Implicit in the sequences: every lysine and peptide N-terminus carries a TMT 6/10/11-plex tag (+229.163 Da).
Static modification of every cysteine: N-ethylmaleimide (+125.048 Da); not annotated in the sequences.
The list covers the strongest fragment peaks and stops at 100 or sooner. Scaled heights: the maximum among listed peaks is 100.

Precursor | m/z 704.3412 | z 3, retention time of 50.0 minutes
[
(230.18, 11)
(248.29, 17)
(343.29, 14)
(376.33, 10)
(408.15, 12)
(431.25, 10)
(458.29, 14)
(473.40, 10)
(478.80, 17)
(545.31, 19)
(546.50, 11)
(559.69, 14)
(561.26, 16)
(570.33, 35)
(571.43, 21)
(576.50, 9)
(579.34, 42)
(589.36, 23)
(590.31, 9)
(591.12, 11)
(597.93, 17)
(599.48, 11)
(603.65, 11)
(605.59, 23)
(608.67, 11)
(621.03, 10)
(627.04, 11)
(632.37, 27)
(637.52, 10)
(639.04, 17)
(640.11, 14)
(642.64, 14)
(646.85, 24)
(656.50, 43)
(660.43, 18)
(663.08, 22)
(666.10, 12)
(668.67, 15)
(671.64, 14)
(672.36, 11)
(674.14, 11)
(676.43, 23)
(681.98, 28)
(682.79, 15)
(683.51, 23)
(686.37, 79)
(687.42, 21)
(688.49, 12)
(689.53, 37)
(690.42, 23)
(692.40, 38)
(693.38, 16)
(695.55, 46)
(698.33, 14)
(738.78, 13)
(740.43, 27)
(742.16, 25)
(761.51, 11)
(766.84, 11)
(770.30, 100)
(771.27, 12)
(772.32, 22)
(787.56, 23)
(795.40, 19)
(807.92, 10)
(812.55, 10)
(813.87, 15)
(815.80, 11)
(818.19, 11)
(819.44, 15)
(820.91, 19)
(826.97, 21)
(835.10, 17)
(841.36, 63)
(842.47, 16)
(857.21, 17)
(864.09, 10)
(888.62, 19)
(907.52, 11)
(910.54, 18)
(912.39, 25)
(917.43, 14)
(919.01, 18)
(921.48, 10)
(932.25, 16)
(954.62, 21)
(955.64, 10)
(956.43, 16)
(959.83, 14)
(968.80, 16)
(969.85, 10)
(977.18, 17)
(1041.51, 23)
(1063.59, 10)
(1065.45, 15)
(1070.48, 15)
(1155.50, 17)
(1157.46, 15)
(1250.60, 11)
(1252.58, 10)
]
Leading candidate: SCPQWNSLTTCHVR 99%
Modified residues: only the fixed ones
Molecular formula: C88[13C]4H140N25[15N]O27S2
Precursor error: +4.3 ppm
Explained intensity: 26%
Bond coverage: 7 of 13
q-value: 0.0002
Source protein: DNA damage-regulated autophagy modulator protein 1 (Dram1, Q9DC58)
Taxon: Mus musculus
Measured neutral mass: 2110.002 Da
Stretches of unproven order: S1-C2, P3-Q4, T10-R14
Identified fragments:
  740.43 y5
  841.36 y6
  1041.51 y8
  1155.50 y9
  671.64 y10++
  545.31 b2
  770.30 b4
  956.43 b5
  1070.48 b6
  1157.46 b7
  579.34 b7++
  686.37 b9++
  570.33 b7-H2O++
  771.27 b4 isotope
  842.47 y6 isotope

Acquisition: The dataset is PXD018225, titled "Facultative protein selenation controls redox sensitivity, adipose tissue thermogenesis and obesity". Material from Mus musculus was analysed. Digestion was done with trypsin. Setup: LTQ Orbitrap Velos, CID. Fragment tolerance: 0.5 m/z.